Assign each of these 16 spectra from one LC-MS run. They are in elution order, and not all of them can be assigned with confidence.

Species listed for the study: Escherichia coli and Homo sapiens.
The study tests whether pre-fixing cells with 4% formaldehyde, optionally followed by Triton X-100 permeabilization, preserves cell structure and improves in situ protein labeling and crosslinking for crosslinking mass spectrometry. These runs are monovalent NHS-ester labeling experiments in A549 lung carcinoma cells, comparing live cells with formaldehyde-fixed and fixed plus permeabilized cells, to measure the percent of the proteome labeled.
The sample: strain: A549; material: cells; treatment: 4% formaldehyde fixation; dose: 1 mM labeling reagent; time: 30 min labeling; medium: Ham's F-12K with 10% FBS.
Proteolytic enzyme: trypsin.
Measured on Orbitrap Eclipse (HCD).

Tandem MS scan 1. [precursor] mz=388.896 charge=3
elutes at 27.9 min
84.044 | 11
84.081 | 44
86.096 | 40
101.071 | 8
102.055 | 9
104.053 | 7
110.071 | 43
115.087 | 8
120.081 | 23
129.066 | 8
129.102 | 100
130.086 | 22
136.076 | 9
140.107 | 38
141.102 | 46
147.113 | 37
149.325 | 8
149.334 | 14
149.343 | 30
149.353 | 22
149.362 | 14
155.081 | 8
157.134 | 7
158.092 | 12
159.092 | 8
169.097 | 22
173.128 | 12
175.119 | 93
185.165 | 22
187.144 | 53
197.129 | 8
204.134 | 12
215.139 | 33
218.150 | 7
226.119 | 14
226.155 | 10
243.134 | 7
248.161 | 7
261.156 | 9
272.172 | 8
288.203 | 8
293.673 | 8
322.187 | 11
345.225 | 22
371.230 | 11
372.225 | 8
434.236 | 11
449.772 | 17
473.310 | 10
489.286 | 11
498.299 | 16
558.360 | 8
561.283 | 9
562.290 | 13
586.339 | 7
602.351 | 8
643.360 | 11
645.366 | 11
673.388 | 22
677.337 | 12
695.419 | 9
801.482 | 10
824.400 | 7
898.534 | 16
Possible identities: {"VLEQHK(+56.03)LNK": "favoured, 70%", "something else": "outside chance, 30%"}
Precursor neutral mass: 1163.666 Da
Annotated peaks:
y_1 147.113
y_2 261.156
y_4 558.360
y_5 695.419
y_1-H2O 129.102
y_1-NH3 130.086
a_2 185.165
imm. E-H2O 84.044
imm. K-NH3 84.081
imm. L/I 86.096
imm. Q 101.071
imm. E 102.055
imm. H 110.071

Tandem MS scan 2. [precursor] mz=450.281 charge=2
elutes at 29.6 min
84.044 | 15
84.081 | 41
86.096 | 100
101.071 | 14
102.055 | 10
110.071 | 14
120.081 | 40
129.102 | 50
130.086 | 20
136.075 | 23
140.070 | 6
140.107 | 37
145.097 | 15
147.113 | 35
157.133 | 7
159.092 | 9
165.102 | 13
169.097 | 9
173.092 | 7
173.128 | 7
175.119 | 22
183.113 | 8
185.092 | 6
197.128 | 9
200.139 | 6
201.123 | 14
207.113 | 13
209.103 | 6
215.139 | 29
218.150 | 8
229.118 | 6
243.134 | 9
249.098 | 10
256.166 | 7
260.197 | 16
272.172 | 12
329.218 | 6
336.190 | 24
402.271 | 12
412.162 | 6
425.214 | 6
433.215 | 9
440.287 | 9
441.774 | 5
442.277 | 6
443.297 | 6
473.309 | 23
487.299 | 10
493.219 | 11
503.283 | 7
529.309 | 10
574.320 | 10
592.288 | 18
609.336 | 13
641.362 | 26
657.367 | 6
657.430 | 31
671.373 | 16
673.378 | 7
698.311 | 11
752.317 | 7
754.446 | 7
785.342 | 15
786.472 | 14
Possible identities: {"LEK(+56.03)AK(+56.03)AK": "probable, 90%"}
Bonds covered: 6 of 6 | Precursor neutral mass: 898.547 Da
Annotated peaks:
y_1 147.113
y_2 218.150
y_3 402.271
y_4 473.309
y_5 657.430
y_5(2+) 329.218
y_6 786.472
b_2 243.134
y_1-H2O 129.102
y_1-NH3 130.086
y_2-H2O 200.139
y_2-NH3 201.123
a_2 215.139
int. K(+56.03)AK(+56.03) 440.287
imm. E-H2O 84.044
imm. K-NH3 84.081
imm. L/I 86.096
imm. E 102.055

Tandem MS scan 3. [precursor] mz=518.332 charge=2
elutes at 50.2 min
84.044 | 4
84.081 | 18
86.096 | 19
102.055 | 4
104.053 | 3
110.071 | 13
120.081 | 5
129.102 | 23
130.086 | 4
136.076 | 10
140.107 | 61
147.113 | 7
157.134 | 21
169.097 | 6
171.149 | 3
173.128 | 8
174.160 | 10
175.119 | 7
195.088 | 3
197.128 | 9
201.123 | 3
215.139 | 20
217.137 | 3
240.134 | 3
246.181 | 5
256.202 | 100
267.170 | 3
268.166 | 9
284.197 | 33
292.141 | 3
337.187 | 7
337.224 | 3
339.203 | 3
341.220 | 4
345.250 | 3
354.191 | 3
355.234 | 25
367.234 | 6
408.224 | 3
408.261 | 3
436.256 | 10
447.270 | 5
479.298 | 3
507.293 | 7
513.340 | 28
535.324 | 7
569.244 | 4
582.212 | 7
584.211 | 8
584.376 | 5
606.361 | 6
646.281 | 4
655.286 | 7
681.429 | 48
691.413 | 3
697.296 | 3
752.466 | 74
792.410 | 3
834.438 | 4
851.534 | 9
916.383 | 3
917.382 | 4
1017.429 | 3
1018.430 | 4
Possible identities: {"K(+56.03)VAPAPAVVK": "probable, 90%"}
Bonds covered: 8 of 9 | Precursor neutral mass: 1034.649 Da
Annotated peaks:
y_1 147.113
y_2 246.181
y_3 345.250
y_5 513.340
y_6 584.376
y_7 681.429
y_7(2+) 341.220
y_8 752.466
y_9 851.534
b_2 284.197
b_3 355.234
b_7 691.413
y_1-H2O 129.102
y_1-NH3 130.086
b_2-NH3 267.170
b_3-H2O 337.224
a_1 157.134
a_2 256.202
int. AP 169.097
int. APA 240.134
int. VAP 268.166
int. APAP 337.187
int. VAPA 339.203
int. PAVV 367.234
int. PAPAV 436.256
int. PAPAVV 535.324
imm. K-NH3 84.081

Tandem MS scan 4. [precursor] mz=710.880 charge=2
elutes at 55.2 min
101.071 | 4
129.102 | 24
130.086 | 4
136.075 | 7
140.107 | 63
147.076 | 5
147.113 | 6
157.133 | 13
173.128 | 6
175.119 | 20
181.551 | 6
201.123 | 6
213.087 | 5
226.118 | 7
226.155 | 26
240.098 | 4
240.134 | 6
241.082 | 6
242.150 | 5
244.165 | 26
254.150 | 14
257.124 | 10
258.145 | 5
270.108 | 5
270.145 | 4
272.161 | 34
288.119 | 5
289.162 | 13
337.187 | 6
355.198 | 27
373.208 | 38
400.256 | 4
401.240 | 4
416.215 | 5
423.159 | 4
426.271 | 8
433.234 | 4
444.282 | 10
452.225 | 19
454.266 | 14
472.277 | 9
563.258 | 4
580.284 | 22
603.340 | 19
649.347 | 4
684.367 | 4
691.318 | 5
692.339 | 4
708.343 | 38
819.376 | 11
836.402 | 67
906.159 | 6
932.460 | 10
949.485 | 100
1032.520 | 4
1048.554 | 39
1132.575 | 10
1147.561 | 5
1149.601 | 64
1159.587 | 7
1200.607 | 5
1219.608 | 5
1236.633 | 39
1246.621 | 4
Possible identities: {"K(+56.03)STVLQQQYNR": "probable, 85%", "something else": "outside chance, 15%"}
Bonds covered: 10 of 10 | Precursor neutral mass: 1419.745 Da
Annotated peaks:
y_1 175.119
y_2 289.162
y_3 452.225
y_4 580.284
y_5 708.343
y_6 836.402
y_7 949.485
y_8 1048.554
y_9 1149.601
y_10 1236.633
b_2 272.161
b_3 373.208
b_4 472.277
y_4-NH3 563.258
y_5-NH3 691.318
y_6-NH3 819.376
y_7-NH3 932.460
y_9-NH3 1132.575
y_10-NH3 1219.608
b_2-H2O 254.150
b_3-H2O 355.198
b_4-H2O 454.266
a_1 157.133
a_2 244.165
a_4 444.282
int. TV-CO 173.128
int. TV 201.123
int. LQ 242.150
int. QQ 257.124
int. STVL 401.240
imm. Q 101.071
imm. Y 136.075

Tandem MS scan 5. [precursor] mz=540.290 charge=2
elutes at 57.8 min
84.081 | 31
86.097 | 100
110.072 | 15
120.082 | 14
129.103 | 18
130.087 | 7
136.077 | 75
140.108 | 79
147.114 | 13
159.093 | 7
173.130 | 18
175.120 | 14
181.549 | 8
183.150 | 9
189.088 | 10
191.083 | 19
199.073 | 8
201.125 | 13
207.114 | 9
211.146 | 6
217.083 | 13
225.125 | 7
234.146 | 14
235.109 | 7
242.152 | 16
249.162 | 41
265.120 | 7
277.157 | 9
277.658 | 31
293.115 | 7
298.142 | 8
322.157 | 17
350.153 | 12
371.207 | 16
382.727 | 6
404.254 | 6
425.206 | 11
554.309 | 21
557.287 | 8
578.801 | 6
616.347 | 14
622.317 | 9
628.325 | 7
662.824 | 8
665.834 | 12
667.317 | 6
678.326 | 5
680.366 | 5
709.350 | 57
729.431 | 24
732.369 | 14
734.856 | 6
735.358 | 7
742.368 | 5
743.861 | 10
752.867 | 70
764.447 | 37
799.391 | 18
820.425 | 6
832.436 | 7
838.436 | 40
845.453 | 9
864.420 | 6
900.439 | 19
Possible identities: {"GK(+56.03)GTFESGLK": "uncertain, 40%", "something else": "uncertain, 60%"}
Precursor neutral mass: 1078.565 Da
Annotated peaks:
y_1 147.114
y_4 404.254
y_6 680.366
y_8 838.436
b_2 242.152
y_1-H2O 129.103
y_1-NH3 130.087
y_8-H2O 820.425
b_2-NH3 225.125
imm. K-NH3 84.081
imm. L/I 86.097
imm. F 120.082

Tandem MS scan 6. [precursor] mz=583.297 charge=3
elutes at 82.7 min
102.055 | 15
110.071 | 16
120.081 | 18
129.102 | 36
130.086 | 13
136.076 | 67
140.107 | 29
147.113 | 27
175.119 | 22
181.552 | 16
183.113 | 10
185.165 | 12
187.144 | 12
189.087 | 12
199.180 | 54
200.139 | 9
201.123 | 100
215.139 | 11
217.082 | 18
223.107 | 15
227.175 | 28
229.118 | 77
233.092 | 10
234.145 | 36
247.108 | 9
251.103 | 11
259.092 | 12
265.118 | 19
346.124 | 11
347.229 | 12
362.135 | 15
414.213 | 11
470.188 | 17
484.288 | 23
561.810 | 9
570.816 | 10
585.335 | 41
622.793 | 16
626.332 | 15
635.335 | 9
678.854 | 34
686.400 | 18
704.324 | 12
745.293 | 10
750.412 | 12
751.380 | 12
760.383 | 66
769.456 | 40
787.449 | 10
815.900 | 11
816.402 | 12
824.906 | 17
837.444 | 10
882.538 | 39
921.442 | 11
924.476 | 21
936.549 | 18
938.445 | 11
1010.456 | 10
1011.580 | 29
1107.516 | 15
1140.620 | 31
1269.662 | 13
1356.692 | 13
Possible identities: {"VEYSEEELK(+56.03)THISK": "probable, 90%"}
Bonds covered: 13 of 13 | Precursor neutral mass: 1746.869 Da
Annotated peaks:
y_1 147.113
y_2 234.145
y_3 347.229
y_4 484.288
y_5 585.335
y_6 769.456
y_7 882.538
y_8 1011.580
y_9 1140.620
y_9(2+) 570.816
y_10 1269.662
y_10(2+) 635.335
y_11 1356.692
y_11(2+) 678.854
y_12(2+) 760.383
y_13(2+) 824.906
b_2 229.118
y_1-H2O 129.102
y_1-NH3 130.086
y_9-H2O(2+) 561.810
y_10-H2O(2+) 626.332
y_12-H2O(2+) 751.380
y_13-H2O(2+) 815.900
a_2 201.123
int. SE-CO 189.087
int. SE 217.082
int. YS-CO 223.107
int. YS-H2O 233.092
int. YS 251.103
int. EE 259.092
int. SEE 346.124
imm. E 102.055
imm. H 110.071
imm. Y 136.076
y_13-H2O(2+)+i 816.402

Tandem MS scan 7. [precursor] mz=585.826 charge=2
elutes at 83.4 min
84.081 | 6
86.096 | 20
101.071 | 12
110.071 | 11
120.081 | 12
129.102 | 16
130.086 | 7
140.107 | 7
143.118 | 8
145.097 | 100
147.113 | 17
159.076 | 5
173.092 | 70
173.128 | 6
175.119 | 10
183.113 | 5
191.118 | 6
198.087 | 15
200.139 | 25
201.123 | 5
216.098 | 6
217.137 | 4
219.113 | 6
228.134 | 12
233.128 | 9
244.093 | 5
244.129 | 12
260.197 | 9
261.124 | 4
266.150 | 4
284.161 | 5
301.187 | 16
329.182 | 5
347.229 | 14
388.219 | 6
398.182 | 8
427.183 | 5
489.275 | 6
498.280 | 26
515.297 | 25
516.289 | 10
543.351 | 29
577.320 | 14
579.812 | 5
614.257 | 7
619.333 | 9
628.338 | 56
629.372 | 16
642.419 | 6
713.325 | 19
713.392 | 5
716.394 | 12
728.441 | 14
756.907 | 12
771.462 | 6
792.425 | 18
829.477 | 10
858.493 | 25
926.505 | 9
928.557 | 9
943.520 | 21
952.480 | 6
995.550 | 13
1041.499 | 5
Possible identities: {"NLNLEEK(+56.03)VR": "uncertain, 55%", "something else": "uncertain, 45%"}
Precursor neutral mass: 1169.637 Da
Annotated peaks:
y_1 175.119
y_5 716.394
y_6 829.477
y_7 943.520
b_2 228.134
a_2 200.139
p-NH3(2+) 577.320
imm. L/I 86.096

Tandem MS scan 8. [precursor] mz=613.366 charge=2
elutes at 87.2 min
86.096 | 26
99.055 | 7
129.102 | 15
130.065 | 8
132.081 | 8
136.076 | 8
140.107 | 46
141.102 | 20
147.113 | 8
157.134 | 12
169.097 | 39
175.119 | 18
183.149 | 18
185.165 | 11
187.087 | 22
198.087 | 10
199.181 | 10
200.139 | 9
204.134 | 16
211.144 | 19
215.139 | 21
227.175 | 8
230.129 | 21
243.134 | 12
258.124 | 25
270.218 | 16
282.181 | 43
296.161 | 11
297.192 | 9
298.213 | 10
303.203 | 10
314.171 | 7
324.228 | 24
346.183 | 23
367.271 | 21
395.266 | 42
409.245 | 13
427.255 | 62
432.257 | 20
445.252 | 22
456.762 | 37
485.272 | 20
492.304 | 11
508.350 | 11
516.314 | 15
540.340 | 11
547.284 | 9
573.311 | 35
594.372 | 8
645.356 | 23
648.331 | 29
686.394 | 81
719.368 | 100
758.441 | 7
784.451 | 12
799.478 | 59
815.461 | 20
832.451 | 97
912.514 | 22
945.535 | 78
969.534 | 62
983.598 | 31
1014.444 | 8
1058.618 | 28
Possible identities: {"LEK(+56.03)IIQVGNR": "probable, 90%"}
Bonds covered: 7 of 9 | Precursor neutral mass: 1224.717 Da
Annotated peaks:
y_1 175.119
y_3 346.183
y_4 445.252
y_5 573.311
y_6 686.394
y_7 799.478
y_8 983.598
y_8(2+) 492.304
b_2 243.134
b_3 427.255
b_4 540.340
b_3-H2O 409.245
a_2 215.139
imm. L/I 86.096

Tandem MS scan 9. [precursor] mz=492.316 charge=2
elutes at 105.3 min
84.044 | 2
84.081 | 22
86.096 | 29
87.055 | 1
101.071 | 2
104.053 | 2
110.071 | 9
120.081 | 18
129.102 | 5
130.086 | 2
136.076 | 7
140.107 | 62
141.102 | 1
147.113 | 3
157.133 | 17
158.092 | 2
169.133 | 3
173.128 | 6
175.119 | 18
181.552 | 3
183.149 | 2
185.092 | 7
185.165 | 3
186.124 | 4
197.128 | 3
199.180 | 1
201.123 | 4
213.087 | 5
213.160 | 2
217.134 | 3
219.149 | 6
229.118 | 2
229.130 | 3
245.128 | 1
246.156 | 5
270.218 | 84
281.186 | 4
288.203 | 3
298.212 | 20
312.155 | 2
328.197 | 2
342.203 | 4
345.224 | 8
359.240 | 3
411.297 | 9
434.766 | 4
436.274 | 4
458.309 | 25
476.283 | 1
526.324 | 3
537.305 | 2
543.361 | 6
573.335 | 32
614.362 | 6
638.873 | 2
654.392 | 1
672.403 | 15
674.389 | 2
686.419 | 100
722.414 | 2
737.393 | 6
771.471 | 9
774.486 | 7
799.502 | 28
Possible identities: {"K(+56.03)LLDIVAR": "probable, 85%", "something else": "outside chance, 15%"}
Bonds covered: 7 of 7 | Precursor neutral mass: 982.617 Da
Annotated peaks:
y_1 175.119
y_2 246.156
y_3 345.224
y_4 458.309
y_5 573.335
y_6 686.419
y_7 799.502
b_2 298.212
b_3 411.297
b_4 526.324
y_1-NH3 158.092
y_2-NH3 229.130
y_3-NH3 328.197
b_2-NH3 281.186
a_1 157.133
a_2 270.218
int. IV-CO 185.165
int. LD-CO 201.123
int. IV 213.160
int. LD 229.118
int. LLD 342.203
imm. L/I 86.096

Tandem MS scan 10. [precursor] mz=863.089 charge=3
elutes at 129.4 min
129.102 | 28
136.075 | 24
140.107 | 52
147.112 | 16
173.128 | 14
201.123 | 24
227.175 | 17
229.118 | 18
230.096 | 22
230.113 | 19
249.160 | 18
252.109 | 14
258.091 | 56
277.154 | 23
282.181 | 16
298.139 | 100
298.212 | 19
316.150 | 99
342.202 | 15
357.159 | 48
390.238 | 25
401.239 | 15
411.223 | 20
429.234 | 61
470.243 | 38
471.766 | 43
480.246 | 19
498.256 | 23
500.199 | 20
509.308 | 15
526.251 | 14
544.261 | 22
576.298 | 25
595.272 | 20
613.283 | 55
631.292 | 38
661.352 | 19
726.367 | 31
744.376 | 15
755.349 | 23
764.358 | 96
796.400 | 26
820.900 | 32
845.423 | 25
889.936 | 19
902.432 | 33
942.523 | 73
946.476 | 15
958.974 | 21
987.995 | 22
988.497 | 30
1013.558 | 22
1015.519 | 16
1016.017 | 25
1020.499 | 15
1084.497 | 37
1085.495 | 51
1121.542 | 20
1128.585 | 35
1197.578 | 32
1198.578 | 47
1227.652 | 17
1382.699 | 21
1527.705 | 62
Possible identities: {"EAPC(+57.02)VLIYIPDGHTK(+56.03)EMPTSGSK as its M+1 isotope": "uncertain, 40%", "something else": "uncertain, 60%"}
Precursor neutral mass: 2586.245 Da (M+1 peak)
Annotated peaks:
y_1 147.112
y_6 576.298
y_9 1020.499
y_10 1121.542
y_14 1527.705
y_14(2+) 764.358
y_15(2+) 820.900
y_16(2+) 902.432
y_17(2+) 958.974
y_18(2+) 1015.519
b_3 298.139
b_8 946.476
y_1-H2O 129.102
y_14-H2O(2+) 755.349
int. PC(+57.02)V 357.159
int. LIY 390.238
int. PC(+57.02)VL 470.243
imm. Y 136.075
y_18(2+)+i 1016.017

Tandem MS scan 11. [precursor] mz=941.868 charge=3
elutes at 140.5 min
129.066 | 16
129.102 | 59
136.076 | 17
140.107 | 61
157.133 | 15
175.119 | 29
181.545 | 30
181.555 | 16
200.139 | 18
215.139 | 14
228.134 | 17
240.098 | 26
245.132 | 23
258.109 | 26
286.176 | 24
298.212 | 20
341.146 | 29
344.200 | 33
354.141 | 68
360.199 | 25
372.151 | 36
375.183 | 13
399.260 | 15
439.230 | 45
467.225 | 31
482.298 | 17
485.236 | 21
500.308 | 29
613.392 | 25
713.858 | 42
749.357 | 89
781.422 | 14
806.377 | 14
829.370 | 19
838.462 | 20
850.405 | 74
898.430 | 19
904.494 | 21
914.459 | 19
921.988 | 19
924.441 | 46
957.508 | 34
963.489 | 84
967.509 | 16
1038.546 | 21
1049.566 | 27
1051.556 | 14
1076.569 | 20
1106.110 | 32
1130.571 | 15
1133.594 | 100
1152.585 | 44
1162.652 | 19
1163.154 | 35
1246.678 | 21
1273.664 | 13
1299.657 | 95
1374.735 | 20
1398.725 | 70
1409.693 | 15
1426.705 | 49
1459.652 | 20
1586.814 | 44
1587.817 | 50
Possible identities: {"ITTK(+56.03)LLK(+56.03)AGAKPDQIGIITPYEGQR": "probable, 90%"}
Bonds covered: 16 of 24 | Precursor neutral mass: 2822.582 Da
Annotated peaks:
y_1 175.119
y_3 360.199
y_6 749.357
y_6(2+) 375.183
y_7 850.405
y_8 963.489
y_9 1076.569
y_10 1133.594
y_11 1246.678
y_12 1374.735
y_14 1586.814
y_17(2+) 921.988
y_18(2+) 957.508
y_19(2+) 1049.566
y_20(2+) 1106.110
y_21(2+) 1162.652
b_2 215.139
b_4 500.308
b_5 613.392
b_4-H2O 482.298
int. PDQ 341.146
int. TK(+56.03)L 399.260
imm. Y 136.076
y_21(2+)+i 1163.154
y_14+i 1587.817

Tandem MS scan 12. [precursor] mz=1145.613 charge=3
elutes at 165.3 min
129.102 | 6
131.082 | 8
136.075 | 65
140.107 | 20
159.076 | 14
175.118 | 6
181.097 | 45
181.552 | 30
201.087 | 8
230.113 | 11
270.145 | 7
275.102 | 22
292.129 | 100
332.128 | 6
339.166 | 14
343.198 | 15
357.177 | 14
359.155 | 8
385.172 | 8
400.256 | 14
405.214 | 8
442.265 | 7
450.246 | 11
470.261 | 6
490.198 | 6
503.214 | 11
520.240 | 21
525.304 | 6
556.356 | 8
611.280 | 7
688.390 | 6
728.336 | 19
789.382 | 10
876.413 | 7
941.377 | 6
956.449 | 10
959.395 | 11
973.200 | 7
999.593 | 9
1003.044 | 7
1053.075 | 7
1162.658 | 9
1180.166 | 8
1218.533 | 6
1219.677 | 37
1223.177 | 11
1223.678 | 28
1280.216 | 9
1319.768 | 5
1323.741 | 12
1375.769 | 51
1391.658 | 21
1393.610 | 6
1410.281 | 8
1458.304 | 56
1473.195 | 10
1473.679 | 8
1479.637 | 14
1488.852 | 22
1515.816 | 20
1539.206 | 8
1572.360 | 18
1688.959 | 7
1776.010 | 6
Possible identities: {"YQLDPTASISAK(+57.02)VNNSSLIGVGYTQTLRPGVK": "favoured, 70%", "something else": "outside chance, 30%"}
Precursor neutral mass: 3433.817 Da
Annotated peaks:
y_4 400.256
y_5 556.356
y_9 999.593
y_10 1162.658
y_11 1219.677
y_13 1375.769
y_13(2+) 688.390
y_14 1488.852
y_16 1688.959
y_17 1776.010
y_22(2+) 1180.166
y_23(2+) 1223.678
y_24(2+) 1280.216
y_25(2+) 1323.741
y_28(2+) 1458.304
y_29(2+) 1515.816
y_30(2+) 1572.360
b_2 292.129
b_3 405.214
b_4 520.240
b_7 789.382
b_8 876.413
y_1-H2O 129.102
b_2-NH3 275.102
b_4-NH3 503.214
int. AS-CO 131.082
int. AS 159.076
int. TQ 230.113
int. PTA 270.145
int. QTL 343.198
int. QLD 357.177
int. DPTA 385.172
int. PTASI 470.261
imm. Y 136.075

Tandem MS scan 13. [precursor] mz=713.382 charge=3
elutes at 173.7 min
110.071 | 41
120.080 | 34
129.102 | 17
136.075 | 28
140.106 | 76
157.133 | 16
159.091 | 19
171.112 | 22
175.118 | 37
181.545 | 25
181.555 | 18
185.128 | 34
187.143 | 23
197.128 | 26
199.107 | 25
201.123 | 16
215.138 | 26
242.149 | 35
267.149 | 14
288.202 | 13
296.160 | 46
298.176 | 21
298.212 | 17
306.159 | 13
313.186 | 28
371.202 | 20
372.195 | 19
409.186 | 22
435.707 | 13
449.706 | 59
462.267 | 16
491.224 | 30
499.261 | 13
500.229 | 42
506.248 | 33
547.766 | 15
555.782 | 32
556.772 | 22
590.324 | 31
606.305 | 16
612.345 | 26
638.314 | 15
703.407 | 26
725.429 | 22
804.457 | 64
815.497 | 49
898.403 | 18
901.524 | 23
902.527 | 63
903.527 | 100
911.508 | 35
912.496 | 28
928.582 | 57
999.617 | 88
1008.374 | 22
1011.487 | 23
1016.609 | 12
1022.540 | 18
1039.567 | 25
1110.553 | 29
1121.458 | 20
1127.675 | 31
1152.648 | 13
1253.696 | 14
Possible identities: {"EK(+56.03)DNIDITLQWLIQHSK as its M+1 isotope": "probable, 90%"}
Bonds covered: 8 of 16 | Precursor neutral mass: 2137.124 Da (M+1 peak)
Annotated peaks:
y_3 371.202
y_4 499.261
y_5 612.345
y_6 725.429
y_7 911.508
y_8 1039.567
y_9 1152.648
y_10 1253.696
y_1-H2O 129.102
y_8-NH3 1022.540
b_2-H2O 296.160
b_5-H2O 638.314
imm. H 110.071
imm. W 159.091

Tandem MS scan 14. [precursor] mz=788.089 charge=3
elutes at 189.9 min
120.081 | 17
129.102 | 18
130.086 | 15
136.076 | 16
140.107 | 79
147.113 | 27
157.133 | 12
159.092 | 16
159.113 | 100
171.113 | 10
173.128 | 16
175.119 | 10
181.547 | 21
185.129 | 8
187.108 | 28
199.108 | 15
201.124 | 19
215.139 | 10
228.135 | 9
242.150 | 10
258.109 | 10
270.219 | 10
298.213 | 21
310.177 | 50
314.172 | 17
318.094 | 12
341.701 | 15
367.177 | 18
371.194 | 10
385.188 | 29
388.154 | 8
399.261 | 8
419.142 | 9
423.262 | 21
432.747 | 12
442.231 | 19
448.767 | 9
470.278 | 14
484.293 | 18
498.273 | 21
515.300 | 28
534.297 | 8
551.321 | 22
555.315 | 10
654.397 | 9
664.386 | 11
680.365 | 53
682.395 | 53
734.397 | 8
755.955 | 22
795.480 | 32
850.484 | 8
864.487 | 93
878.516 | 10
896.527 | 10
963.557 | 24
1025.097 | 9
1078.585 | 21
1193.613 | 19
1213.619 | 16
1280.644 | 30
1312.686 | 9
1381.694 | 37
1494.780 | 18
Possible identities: {"SVPTWLK(+56.03)LTSDDVK(+56.03)EQIYK": "probable, 90%"}
Bonds covered: 13 of 18 | Precursor neutral mass: 2361.245 Da
Annotated peaks:
y_1 147.113
y_2 310.177
y_3 423.262
y_4 551.321
y_5 680.365
y_6 864.487
y_6(2+) 432.747
y_7 963.557
y_8 1078.585
y_9 1193.613
y_10 1280.644
y_11 1381.694
y_12 1494.780
b_2 187.108
y_1-H2O 129.102
y_1-NH3 130.086
y_4-NH3 534.297
b_7-H2O 850.484
a_2 159.113
int. PT-CO 171.113
int. PT 199.108
int. LT 215.139
int. QI 242.150
int. EQ 258.109
int. LK(+56.03)-CO 270.219
int. LK(+56.03) 298.213
int. K(+56.03)E 314.172
int. SDD 318.094
int. PTW-H2O 367.177
int. EQI 371.194
int. PTW 385.188
int. K(+56.03)LT 399.261
int. TSDD 419.142
int. K(+56.03)EQ 442.231
int. WLK(+56.03) 484.293
int. PTWL 498.273
int. K(+56.03)EQI 555.315
int. PTWLK(+56.03) 682.395
int. PTWLK(+56.03)L 795.480
imm. Y 136.076
imm. W 159.092

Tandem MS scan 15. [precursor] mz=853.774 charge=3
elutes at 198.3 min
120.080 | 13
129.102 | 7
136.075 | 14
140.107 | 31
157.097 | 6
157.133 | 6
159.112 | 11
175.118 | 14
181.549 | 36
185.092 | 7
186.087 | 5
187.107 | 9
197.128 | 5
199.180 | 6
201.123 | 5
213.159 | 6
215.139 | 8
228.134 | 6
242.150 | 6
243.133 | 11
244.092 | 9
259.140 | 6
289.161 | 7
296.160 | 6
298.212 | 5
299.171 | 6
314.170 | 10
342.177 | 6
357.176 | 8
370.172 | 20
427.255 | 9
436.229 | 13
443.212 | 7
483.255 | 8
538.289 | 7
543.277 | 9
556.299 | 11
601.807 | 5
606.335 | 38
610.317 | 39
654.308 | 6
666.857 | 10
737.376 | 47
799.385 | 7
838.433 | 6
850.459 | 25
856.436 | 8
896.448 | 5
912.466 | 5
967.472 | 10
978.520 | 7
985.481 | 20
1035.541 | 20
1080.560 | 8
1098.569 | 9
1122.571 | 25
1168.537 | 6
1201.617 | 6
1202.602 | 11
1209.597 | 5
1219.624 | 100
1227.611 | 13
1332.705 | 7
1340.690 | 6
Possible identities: {"SVDQLEK(+56.03)EIELPSGQLMGLFNR": "probable, 90%"}
Bonds covered: 16 of 21 | Precursor neutral mass: 2558.300 Da
Annotated peaks:
y_1 175.118
y_2 289.161
y_3 436.229
y_5 606.335
y_6 737.376
y_7 850.459
y_8 978.520
y_9 1035.541
y_10 1122.571
y_11 1219.624
y_11(2+) 610.317
y_12 1332.705
y_12(2+) 666.857
b_2 187.107
b_5 543.277
b_7 856.436
b_8 985.481
b_9 1098.569
b_10 1227.611
b_11 1340.690
y_11-H2O 1201.617
y_11-NH3 1202.602
y_11-NH3(2+) 601.807
b_6-H2O 654.308
b_7-H2O 838.433
b_8-H2O 967.472
b_9-H2O 1080.560
b_10-H2O 1209.597
a_2 159.112
int. PS-CO 157.097
int. PS 185.092
int. GQ 186.087
int. LE-CO 215.139
int. QL 242.150
int. LE 243.133
int. DQ 244.092
int. EK(+56.03)-H2O 296.160
int. GQL 299.171
int. EK(+56.03) 314.170
int. DQL 357.176
int. PSGQ 370.172
int. LEK(+56.03) 427.255
int. EK(+56.03)E 443.212
int. PSGQL 483.255
int. LEK(+56.03)E 556.299
imm. F 120.080

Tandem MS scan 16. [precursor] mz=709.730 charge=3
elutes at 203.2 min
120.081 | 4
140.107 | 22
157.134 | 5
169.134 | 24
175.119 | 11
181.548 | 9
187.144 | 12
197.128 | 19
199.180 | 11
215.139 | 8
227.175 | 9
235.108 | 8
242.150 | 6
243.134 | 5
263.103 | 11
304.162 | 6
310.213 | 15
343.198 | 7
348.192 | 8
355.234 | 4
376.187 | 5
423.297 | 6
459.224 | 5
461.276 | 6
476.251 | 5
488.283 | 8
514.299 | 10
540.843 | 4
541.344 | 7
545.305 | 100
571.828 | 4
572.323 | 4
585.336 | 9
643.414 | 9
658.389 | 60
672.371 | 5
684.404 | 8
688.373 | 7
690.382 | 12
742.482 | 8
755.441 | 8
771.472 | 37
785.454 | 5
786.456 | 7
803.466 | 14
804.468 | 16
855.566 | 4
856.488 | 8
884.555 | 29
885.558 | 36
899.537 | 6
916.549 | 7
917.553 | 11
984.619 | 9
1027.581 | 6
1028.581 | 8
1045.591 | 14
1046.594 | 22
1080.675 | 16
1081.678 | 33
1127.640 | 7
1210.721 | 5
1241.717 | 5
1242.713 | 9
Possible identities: {"K(+56.03)NILEESLC(+57.02)ELVAKQLK(+56.03)": "uncertain, 40%", "something else": "uncertain, 60%"}
Precursor neutral mass: 2126.168 Da
Annotated peaks:
y_5 643.414
y_6 742.482
y_7 855.566
y_8 984.619
a_1 157.134